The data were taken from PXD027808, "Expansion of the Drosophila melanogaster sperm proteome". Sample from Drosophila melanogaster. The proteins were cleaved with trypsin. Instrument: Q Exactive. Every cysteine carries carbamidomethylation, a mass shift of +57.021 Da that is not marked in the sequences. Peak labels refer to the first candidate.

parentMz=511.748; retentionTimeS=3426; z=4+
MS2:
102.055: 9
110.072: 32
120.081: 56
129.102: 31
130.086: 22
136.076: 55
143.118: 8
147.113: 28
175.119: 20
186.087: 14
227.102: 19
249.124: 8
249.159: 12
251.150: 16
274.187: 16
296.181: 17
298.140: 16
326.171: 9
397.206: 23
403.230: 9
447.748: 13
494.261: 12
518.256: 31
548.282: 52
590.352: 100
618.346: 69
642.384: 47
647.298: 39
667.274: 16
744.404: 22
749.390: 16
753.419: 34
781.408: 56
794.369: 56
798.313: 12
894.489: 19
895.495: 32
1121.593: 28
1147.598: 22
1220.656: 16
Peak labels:
y1 +K	147.113
y11	1147.598
b5	667.274
b6 +M	798.313
y1-H2O	129.102
y1-NH3	130.086
y5-NH3	618.346
imm. E	102.055
imm. H	110.072
imm. Y	136.076
Proposed sequence: KYMEDMVGGQGNVLTHHK
Confidence in the match: 60%
Could also be: other, 40%
Neutral mass: 2042.963 Da